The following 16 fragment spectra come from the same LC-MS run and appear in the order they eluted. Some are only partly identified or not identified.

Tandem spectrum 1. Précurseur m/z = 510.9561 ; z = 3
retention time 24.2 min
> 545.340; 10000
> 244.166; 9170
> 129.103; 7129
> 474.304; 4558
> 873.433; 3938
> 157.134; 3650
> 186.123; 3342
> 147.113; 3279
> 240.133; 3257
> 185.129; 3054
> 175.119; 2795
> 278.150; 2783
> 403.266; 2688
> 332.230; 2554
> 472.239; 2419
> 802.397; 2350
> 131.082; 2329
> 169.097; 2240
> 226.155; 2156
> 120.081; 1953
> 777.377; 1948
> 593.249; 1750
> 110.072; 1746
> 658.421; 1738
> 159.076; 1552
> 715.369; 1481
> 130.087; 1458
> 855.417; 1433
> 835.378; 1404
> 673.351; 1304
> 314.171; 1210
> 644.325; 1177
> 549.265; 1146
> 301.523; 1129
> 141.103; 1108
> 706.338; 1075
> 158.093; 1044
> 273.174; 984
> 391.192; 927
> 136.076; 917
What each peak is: [(129.103, "y1-H2O"), (130.087, "y1-NH3"), (131.082, "a2"), (147.113, "y1"), (159.076, "b2"), (273.174, "y5++"), (314.171, "int. EAI"), (332.230, "y2"), (403.266, "y3"), (474.304, "y4"), (545.340, "y5"), (658.421, "y6"), (673.351, "b7"), (802.397, "b8"), (855.417, "b9-H2O"), (873.433, "b9")]
Call: SATKVDAEAIAAAK[Carbamidomethyl]K, 90%
Mass error: +3.4 ppm
Cleavages seen: 9 of 14
Protein's organism: Streptomyces peucetius
Measured neutral mass: 1529.846 Da
Residues the ladder does not order: S1-A2, T3-A7

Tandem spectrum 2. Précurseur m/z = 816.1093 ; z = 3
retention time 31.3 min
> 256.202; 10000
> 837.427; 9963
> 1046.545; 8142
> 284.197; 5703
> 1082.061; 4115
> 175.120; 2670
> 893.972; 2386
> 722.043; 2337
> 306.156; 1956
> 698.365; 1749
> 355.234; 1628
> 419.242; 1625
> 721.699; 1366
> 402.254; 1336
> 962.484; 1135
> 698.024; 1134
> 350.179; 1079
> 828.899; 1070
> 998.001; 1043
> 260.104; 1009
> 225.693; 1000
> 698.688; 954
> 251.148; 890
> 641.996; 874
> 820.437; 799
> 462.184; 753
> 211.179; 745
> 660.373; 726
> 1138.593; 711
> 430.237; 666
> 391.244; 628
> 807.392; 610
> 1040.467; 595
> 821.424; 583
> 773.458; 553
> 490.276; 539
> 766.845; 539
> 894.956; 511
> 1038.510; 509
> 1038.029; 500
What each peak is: [(175.120, "y1"), (251.148, "int. HL"), (256.202, "a2"), (284.197, "b2"), (306.156, "int. PAH"), (355.234, "b3"), (419.242, "int. PAHL"), (430.237, "y4"), (660.373, "b6"), (698.024, "y19+++"), (773.458, "b7"), (820.437, "y8"), (828.899, "y15-NH3++"), (837.427, "y15++"), (893.972, "y16++"), (962.484, "y17++"), (998.001, "y18++"), (1038.029, "y19-NH3++"), (1046.545, "y19++"), (1082.061, "y20++"), (1138.593, "y21++")]
Call: [Carbamidomethyl]-LLAPAHLPQEQSQRPGHVPSAR, 35%
Measured neutral mass: 2445.306 Da

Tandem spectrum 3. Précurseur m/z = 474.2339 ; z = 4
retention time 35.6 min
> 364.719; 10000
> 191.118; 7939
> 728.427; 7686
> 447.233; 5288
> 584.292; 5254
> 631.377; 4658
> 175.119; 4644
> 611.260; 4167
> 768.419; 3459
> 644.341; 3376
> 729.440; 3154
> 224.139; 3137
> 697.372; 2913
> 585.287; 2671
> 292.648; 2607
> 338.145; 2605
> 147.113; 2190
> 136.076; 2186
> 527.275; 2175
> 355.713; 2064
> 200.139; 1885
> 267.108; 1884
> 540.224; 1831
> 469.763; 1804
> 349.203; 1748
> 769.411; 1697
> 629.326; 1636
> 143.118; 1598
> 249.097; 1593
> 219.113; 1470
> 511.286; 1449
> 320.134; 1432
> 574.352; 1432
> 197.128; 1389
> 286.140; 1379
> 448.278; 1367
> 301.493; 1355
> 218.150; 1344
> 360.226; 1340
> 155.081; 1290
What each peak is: [(175.119, "y1"), (249.097, "b2-H2O"), (267.108, "b2"), (286.140, "int. N[Deamidated]GI"), (292.648, "y5++"), (320.134, "b3-H2O"), (338.145, "b3"), (447.233, "y4"), (469.763, "y9++"), (527.275, "y10++"), (540.224, "b5"), (584.292, "y5"), (611.260, "b6"), (697.372, "y6"), (768.419, "y7")]
Call: EHAMAAVMN[Deamidated]GIALHGNTR, 90%
Mass error: +4.2 ppm
Cleavages seen: 11 of 17
Protein's organism: Streptomyces peucetius
Measured neutral mass: 1892.906 Da
Residues the ladder does not order: E1-H2, M4-A5, V7-M8, G10-I11, G15-T17

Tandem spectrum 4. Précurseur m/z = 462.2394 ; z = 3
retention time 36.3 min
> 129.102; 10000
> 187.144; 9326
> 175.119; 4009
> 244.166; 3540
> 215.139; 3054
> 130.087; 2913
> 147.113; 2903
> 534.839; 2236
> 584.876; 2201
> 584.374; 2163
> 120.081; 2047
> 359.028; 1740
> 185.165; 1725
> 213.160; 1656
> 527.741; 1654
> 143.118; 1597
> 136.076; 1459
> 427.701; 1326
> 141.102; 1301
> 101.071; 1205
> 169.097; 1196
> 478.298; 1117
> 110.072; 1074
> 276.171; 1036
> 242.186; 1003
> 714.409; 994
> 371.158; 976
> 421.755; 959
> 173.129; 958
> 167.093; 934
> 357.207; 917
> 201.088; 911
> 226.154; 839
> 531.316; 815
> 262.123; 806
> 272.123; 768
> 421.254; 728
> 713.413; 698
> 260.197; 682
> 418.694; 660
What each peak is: [(110.072, "immonium H"), (129.102, "y1-H2O"), (130.087, "y1-NH3"), (147.113, "y1"), (167.093, "a1"), (242.186, "y2-H2O"), (260.197, "y2"), (262.123, "b4++"), (272.123, "int. AEA"), (371.158, "b6++"), (418.694, "b7-H2O++"), (427.701, "b7++"), (527.741, "b9++"), (531.316, "y5"), (713.413, "y7-H2O"), (714.409, "y7-NH3")]
Call: H[Carbamidomethyl]RDGMSLAEALK, 30%; or [Carbamidomethyl]-HRDGMSLAEALK, 30%; or HRD[Carbamidomethyl]GMSLAEALK, 5%
These differ only in where the modification sits.
Measured neutral mass: 1383.696 Da

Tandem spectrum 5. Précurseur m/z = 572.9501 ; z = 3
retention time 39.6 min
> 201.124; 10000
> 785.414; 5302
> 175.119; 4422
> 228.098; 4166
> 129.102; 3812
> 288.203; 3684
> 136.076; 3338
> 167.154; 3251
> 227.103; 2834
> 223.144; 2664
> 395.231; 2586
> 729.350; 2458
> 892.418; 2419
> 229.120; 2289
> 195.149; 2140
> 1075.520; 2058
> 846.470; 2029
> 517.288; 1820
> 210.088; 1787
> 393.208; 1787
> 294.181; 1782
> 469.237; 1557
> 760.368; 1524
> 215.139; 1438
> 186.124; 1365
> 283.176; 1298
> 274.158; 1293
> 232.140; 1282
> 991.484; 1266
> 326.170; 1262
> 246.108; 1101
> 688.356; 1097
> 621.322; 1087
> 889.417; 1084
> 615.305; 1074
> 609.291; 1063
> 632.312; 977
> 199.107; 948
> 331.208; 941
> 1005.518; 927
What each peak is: [(175.119, "y1"), (201.124, "a2"), (229.120, "b2"), (232.140, "y2"), (283.176, "int. PGK"), (331.208, "y3"), (469.237, "b9-H2O++"), (517.288, "y4"), (632.312, "y5"), (760.368, "y7"), (889.417, "y8"), (1075.520, "y10")]
Call: DLEPGKSVEGADWVGR isolated at M+2, 90%
Cleavages seen: 9 of 15
Protein's organism: Streptomyces peucetius
Measured neutral mass: 1715.828 Da (M+2 peak)
Residues the ladder does not order: D1-L2, E3-K6, S7-V8, G10-A11

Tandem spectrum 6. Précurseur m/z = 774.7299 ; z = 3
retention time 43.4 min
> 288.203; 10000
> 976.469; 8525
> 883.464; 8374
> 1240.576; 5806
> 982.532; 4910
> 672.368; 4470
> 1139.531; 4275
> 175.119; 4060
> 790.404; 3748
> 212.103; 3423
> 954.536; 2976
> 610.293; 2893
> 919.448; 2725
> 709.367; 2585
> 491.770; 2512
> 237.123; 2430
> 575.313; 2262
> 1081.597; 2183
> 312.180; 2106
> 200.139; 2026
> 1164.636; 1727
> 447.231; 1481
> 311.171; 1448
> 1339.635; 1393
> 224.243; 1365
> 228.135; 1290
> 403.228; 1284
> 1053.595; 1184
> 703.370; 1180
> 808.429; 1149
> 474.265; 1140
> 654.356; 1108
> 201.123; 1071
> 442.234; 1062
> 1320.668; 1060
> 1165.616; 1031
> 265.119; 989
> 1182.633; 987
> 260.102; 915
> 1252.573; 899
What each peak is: [(175.119, "y1"), (201.123, "int. LS"), (212.103, "int. PN"), (237.123, "int. TY-CO"), (265.119, "int. TY"), (288.203, "y2"), (311.171, "int. PNV"), (403.228, "y3"), (442.234, "b8++"), (474.265, "y4"), (491.770, "b9++"), (575.313, "y5"), (654.356, "b6-H2O"), (672.368, "b6"), (703.370, "y6"), (790.404, "y7"), (883.464, "b8"), (919.448, "y8"), (954.536, "a9"), (976.469, "y9"), (982.532, "b9"), (1081.597, "b10"), (1139.531, "y10"), (1164.636, "b11-H2O"), (1165.616, "b11-NH3"), (1182.633, "b11"), (1240.576, "y11"), (1339.635, "y12")]
Call: VRDLSTPNVVTYGESQTADLR isolated at M+1, 99%
Cleavages seen: 14 of 20
Measured neutral mass: 2321.168 Da (M+1 peak)
Residues the ladder does not order: V1-T6, P7-N8

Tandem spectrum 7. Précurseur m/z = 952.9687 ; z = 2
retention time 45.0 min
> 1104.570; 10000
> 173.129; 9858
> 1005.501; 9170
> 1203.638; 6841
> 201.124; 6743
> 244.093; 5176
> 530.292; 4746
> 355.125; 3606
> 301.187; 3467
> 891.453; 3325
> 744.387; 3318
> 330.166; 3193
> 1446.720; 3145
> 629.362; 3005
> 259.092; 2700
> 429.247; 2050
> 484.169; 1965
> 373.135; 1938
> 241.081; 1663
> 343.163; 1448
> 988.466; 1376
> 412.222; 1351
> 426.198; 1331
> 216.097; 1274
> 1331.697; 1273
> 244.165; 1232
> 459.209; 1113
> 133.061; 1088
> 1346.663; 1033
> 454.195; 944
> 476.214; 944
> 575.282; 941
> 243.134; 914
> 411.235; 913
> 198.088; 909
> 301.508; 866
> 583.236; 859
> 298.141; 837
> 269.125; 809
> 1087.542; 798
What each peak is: [(173.129, "a2"), (201.124, "b2"), (216.097, "int. N[Deamidated]Q-CO"), (241.081, "int. EE-H2O"), (243.134, "int. LE"), (244.093, "int. N[Deamidated]Q"), (244.165, "y2"), (259.092, "int. EE"), (301.187, "y3"), (330.166, "b3"), (343.163, "int. N[Deamidated]QV"), (355.125, "int. EN[Deamidated]Q-H2O"), (373.135, "int. EN[Deamidated]Q"), (411.235, "y4-H2O"), (412.222, "y4-NH3"), (429.247, "y4"), (459.209, "b4"), (476.214, "int. VNFD"), (530.292, "y5"), (629.362, "y6"), (744.387, "y7"), (891.453, "y8"), (988.466, "y9-NH3"), (1005.501, "y9"), (1087.542, "y10-NH3"), (1104.570, "y10"), (1203.638, "y11"), (1331.697, "y12"), (1446.720, "y13")]
Call: SLEEN[Deamidated]QVVNFDVTQGPK, 98%
Mass error: +3.4 ppm
Cleavages seen: 14 of 16
Protein's organism: Streptomyces peucetius
Measured neutral mass: 1903.923 Da
Residues the ladder does not order: S1-L2, P16-K17

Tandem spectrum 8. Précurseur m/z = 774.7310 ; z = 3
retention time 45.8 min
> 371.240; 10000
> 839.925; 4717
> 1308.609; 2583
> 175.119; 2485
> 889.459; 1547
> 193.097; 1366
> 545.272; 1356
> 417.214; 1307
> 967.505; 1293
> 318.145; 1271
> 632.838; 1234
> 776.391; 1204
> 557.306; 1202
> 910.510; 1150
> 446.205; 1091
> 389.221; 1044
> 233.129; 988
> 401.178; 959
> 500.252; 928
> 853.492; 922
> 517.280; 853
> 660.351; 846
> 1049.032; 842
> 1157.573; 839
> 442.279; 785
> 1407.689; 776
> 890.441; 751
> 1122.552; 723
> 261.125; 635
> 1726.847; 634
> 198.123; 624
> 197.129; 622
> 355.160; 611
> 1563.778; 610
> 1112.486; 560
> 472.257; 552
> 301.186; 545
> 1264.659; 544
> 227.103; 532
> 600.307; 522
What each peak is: [(175.119, "y1"), (197.129, "int. VP"), (198.123, "a2"), (233.129, "int. PY-CO"), (261.125, "int. PY"), (318.145, "int. PYG"), (371.240, "y3"), (417.214, "int. PYGV"), (446.205, "b4"), (517.280, "a5"), (545.272, "b5"), (557.306, "y5"), (600.307, "y10++"), (839.925, "y15++"), (889.459, "y16++"), (967.505, "y18++"), (1049.032, "y19++"), (1563.778, "y14-H2O")]
Call: [Carbamidomethyl]-APYGVVPVPADEERLDADPVR, 40%
Measured neutral mass: 2321.171 Da

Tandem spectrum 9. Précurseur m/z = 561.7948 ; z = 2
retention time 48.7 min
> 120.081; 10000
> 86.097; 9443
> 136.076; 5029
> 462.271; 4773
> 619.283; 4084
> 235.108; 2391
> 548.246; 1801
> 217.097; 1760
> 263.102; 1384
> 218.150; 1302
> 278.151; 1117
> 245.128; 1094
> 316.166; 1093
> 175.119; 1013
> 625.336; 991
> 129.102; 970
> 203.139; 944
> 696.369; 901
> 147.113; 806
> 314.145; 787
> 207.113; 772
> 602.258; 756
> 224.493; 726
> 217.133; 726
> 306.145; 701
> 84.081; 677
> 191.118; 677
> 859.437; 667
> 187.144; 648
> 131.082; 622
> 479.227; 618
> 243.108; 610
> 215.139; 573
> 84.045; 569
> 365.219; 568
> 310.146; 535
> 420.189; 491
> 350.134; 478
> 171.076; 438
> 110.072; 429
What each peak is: [(84.045, "immonium Q-NH3"), (86.097, "immonium L/I"), (120.081, "immonium F"), (131.082, "a1"), (187.144, "int. TL-CO"), (203.139, "y2"), (215.139, "int. TL"), (243.108, "int. NQ"), (278.151, "a2"), (306.145, "b2"), (314.145, "int. NQA"), (420.189, "b3"), (548.246, "b4"), (602.258, "b5-NH3"), (619.283, "b5")]
Call: [Carbamidomethyl]-TFNQALSTLA, 70%
Measured neutral mass: 1121.575 Da

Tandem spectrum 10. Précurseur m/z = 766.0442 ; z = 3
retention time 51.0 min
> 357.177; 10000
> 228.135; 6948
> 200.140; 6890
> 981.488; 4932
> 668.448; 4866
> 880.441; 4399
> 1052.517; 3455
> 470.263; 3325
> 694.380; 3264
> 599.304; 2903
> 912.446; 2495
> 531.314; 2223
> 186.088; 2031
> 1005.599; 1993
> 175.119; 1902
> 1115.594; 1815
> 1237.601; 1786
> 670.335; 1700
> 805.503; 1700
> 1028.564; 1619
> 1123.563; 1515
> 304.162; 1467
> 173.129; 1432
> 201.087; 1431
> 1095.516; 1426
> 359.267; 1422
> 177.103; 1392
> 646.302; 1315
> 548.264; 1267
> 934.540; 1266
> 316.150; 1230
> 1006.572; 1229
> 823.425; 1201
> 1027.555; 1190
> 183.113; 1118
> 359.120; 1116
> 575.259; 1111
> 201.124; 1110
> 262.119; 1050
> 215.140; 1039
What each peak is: [(186.088, "int. GQ"), (200.140, "a2"), (201.087, "int. AE"), (228.135, "b2"), (262.119, "int. FN"), (357.177, "b3"), (359.267, "y3"), (470.263, "b4"), (531.314, "y5"), (599.304, "b5"), (670.335, "b6"), (694.380, "y6"), (823.425, "y7"), (880.441, "y8"), (912.446, "b9"), (981.488, "y9"), (1052.517, "y10"), (1123.563, "y11"), (1237.601, "y12")]
Call: [Carbamidomethyl]-VAELEAGQGFNAATGEYGDLVK, 75%
Measured neutral mass: 2295.111 Da

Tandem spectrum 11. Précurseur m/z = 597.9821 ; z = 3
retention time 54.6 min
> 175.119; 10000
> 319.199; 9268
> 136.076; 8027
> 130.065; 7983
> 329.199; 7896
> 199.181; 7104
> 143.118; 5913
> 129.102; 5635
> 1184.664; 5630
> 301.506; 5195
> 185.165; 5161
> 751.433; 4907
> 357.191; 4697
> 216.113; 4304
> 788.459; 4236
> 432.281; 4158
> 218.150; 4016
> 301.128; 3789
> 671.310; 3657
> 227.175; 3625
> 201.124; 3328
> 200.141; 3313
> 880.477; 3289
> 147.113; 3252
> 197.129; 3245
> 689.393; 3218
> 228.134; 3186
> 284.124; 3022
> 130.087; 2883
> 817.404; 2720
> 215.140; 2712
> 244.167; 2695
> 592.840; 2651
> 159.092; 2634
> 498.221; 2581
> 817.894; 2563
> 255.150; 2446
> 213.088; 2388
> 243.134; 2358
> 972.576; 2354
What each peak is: [(129.102, "y1-H2O"), (130.087, "y1-NH3"), (136.076, "immonium Y"), (147.113, "y1"), (159.092, "immonium W"), (201.124, "y2-NH3"), (216.113, "a1"), (218.150, "y2"), (319.199, "y3"), (329.199, "a2"), (357.191, "b2"), (432.281, "y4"), (671.310, "b5"), (751.433, "y7"), (880.477, "y8")]
Call: [Carbamidomethyl]-WIAENAGLEGYVITAK, 75%
Measured neutral mass: 1790.924 Da

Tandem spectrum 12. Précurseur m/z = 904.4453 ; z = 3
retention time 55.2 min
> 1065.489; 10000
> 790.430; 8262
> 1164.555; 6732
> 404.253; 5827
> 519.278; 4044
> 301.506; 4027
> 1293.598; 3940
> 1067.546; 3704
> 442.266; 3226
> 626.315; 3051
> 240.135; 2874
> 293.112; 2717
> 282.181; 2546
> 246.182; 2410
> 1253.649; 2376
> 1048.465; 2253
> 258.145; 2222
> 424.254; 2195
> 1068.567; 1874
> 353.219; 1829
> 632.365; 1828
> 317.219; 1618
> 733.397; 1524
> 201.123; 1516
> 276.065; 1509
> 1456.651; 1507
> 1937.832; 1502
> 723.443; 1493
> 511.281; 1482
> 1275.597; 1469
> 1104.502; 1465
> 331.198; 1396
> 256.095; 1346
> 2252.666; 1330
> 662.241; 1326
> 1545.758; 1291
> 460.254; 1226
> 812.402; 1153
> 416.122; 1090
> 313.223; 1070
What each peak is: [(240.135, "b2-H2O"), (246.182, "y2"), (258.145, "b2"), (276.065, "int. C[Carbamidomethyl]D"), (282.181, "int. LAP"), (293.112, "int. YE"), (313.223, "int. KLA"), (317.219, "y3"), (353.219, "b3-H2O"), (404.253, "y4"), (424.254, "b4-H2O"), (442.266, "b4"), (519.278, "y5"), (632.365, "y6"), (723.443, "b7"), (790.430, "y8"), (1048.465, "y10-NH3"), (1065.489, "y10"), (1164.555, "y11"), (1253.649, "b12"), (1275.597, "y12-H2O"), (1293.598, "y12"), (1456.651, "y13"), (1545.758, "b14")]
Call: EKLAPALTGADWYEVC[Carbamidomethyl]DGTIDSAVK isolated at M+2, 99%
Cleavages seen: 13 of 24
Measured neutral mass: 2710.314 Da (M+2 peak)
Residues the ladder does not order: E1-K2, L3-A4, P5-L7, T8-W12, C16-D17, G18-T19, V24-K25

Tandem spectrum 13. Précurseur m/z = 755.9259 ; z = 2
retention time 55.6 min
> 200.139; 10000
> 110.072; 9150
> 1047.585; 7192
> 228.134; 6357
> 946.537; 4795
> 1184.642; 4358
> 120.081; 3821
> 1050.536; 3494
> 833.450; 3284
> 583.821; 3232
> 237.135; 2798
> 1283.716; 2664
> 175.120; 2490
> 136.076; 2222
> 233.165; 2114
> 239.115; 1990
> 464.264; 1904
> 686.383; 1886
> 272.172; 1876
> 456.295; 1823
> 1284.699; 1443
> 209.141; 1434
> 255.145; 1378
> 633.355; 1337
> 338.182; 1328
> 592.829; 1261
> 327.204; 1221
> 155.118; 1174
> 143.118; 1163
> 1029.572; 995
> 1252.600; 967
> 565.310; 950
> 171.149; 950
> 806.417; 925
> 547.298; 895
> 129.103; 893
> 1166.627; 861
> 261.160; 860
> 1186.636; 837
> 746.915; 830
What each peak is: [(110.072, "immonium H"), (120.081, "immonium F"), (175.120, "y1"), (200.139, "a2"), (209.141, "int. VH-CO"), (228.134, "b2"), (233.165, "int. LF-CO"), (237.135, "int. VH"), (239.115, "int. HT"), (255.145, "y2-NH3"), (261.160, "int. LF"), (272.172, "y2"), (327.204, "b3"), (338.182, "int. VHT"), (456.295, "y4"), (464.264, "b4"), (547.298, "b5-H2O"), (565.310, "b5"), (583.821, "y10-H2O++"), (592.829, "y10++"), (633.355, "y11-H2O++"), (686.383, "y6"), (746.915, "precursor-H2O++"), (833.450, "y7"), (946.537, "y8"), (1029.572, "y9-H2O"), (1047.585, "y9"), (1166.627, "y10-H2O"), (1184.642, "y10"), (1283.716, "y11")]
Call: [Carbamidomethyl]-GIVHTLFTEIAPR, 75%
Measured neutral mass: 1509.837 Da

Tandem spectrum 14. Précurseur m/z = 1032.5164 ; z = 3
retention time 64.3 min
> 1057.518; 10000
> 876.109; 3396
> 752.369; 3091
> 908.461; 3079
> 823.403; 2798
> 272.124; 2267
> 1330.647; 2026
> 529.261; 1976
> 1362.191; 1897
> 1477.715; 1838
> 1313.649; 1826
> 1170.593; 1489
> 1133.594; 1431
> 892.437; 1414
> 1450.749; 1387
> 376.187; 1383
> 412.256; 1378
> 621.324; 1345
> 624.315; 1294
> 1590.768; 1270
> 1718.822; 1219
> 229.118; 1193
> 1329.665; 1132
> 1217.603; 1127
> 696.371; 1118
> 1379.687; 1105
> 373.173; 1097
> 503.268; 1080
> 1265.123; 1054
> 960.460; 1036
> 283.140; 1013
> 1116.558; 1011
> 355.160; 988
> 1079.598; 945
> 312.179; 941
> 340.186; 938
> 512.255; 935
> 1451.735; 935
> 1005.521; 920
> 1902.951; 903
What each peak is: [(229.118, "b2"), (312.179, "y2"), (340.186, "y6-NH3++"), (376.187, "b3"), (512.255, "y4"), (696.371, "y6"), (1313.649, "b14-NH3"), (1330.647, "b14"), (1379.687, "y13"), (1450.749, "y14")]
Call: DIFAEQVGAAGITGPAFAGNDVNLAALAEHR, 90%
Mass error: -6.4 ppm
Cleavages seen: 8 of 30
Measured neutral mass: 3094.527 Da
Residues the ladder does not order: D1-I2, A4-G14, P15-F17, G19-A25, A26-L27, A28-E29, H30-R31

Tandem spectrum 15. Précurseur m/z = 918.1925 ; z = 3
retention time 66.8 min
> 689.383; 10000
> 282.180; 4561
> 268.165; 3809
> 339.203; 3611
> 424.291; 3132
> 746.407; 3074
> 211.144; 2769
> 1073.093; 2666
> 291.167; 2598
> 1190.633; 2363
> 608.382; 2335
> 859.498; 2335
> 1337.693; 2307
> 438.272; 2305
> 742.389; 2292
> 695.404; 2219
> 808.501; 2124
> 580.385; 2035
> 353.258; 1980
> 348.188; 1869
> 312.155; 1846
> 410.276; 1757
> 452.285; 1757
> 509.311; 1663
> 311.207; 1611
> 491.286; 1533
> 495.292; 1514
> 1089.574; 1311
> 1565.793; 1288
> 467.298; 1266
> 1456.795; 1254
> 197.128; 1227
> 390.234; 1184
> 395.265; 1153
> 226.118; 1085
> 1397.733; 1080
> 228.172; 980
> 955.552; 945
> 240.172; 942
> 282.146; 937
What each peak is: no ion series assigned
Call: not identified
Measured neutral mass: 2751.556 Da

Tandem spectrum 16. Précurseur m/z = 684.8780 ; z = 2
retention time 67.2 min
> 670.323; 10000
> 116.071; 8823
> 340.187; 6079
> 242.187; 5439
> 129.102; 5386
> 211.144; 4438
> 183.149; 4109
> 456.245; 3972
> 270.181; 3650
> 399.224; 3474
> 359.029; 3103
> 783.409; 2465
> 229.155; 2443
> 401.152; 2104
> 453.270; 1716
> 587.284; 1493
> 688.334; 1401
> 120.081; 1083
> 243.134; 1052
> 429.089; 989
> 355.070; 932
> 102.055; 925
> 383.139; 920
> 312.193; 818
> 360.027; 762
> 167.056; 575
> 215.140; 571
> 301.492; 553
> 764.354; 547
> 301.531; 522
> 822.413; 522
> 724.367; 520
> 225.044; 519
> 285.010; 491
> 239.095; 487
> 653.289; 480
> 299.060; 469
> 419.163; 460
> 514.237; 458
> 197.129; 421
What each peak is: [(102.055, "immonium E"), (116.071, "y1"), (129.102, "a1"), (197.129, "int. TI-H2O"), (211.144, "y2-H2O"), (215.140, "int. TI"), (229.155, "y2"), (242.187, "a2"), (243.134, "int. LE"), (270.181, "b2"), (312.193, "int. TIP"), (340.187, "y3-H2O"), (399.224, "b3"), (419.163, "int. EGMT"), (453.270, "y4-H2O"), (456.245, "b4"), (587.284, "b5"), (670.323, "b6-H2O"), (688.334, "b6"), (783.409, "b7-H2O")]
Call: [Carbamidomethyl]-VLEGMTIPLELP, 75%
Measured neutral mass: 1367.741 Da

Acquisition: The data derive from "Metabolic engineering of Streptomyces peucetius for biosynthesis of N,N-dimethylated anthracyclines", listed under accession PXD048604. Organism: Streptomyces peucetius subsp. caesius. Digestion enzyme: trypsin. Acquisition: HCD on Q Exactive HF.